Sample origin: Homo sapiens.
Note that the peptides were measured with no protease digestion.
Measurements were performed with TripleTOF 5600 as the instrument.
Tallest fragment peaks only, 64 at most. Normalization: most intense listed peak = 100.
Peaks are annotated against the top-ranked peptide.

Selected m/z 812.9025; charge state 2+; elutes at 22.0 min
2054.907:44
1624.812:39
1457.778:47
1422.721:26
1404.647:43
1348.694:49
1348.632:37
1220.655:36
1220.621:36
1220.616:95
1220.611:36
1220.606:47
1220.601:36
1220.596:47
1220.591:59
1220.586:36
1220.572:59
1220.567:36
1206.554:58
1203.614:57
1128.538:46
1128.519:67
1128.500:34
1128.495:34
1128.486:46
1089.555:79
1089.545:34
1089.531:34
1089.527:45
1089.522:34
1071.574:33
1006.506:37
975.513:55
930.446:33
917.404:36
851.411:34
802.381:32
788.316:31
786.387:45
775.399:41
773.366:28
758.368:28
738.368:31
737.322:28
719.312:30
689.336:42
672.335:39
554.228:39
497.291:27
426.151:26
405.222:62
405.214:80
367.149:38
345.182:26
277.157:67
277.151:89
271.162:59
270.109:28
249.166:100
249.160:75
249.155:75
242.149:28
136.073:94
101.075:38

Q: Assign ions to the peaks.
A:
775.399 y7
975.513 y9 +SL
1089.555 y10 +N
1220.596 y11 +M
1348.632 y12 +Q
277.157 b2 +YL
405.214 b3 +Q
737.322 b6 +MNS
1006.506 b8 +LR
1206.554 b10 +AE
1422.721 b12 +DT
758.368 y7-NH3
1071.574 y10-H2O
1203.614 y11-NH3
719.312 b6-H2O
1404.647 b12-H2O
738.368 b13-H2O^2+
249.160 a2
1624.812 precursor
136.073 Y immonium

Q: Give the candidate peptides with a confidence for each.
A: YLQMNSLRAEDTAL
Match probability: 99%

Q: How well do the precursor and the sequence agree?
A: Theory gives m/z 812.9036; the error is then -1.4 ppm.

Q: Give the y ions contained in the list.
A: y7, y9, y10, y11 and y12.

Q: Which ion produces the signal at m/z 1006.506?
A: You are looking at b8 at m/z 1006.506, which corresponds to the first 8 residues (YLQMNSLR), charge 1+.